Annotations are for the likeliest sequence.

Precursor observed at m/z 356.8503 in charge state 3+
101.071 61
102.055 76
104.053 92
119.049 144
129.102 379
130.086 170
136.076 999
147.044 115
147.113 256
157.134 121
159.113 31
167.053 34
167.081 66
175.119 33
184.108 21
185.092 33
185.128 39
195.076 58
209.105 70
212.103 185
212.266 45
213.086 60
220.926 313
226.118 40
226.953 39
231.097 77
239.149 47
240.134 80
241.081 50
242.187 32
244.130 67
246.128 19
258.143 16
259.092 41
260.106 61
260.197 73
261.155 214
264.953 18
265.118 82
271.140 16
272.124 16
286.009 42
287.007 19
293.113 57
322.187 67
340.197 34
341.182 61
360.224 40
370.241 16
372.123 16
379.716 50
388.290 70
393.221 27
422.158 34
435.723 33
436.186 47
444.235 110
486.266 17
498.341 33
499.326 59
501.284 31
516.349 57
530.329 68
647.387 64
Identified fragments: y1 +K = 147.11; y2 +I = 260.20; y3 +K = 388.29; y4 +Q = 516.35; y5 +M = 647.39; b2 +YE = 293.11; b3 +E = 422.16; y1-H2O = 129.10; y1-NH3 = 130.09; y2-H2O = 242.19; y4-H2O = 498.34; y4-NH3 = 499.33; y6-H2O^2+ = 379.72; y7-H2O^2+ = 444.24; a2 = 265.12; internal MQKI = 501.28; imm Q = 101.07; imm E = 102.06; imm M = 104.05; imm Y = 136.08
Ranking:
1. YEEMQKIK [0.99]
Error: -2.9 ppm | Bonds covered: 6 of 7 | Protein match: LIM domain only 7 (Lmo7, A0AAQ4VMW3) | Residues: 669-676 | Residues whose order the peaks leave open: Y1-E2

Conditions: Sample: Mus musculus. Protease: trypsin. Source instrument: Q Exactive.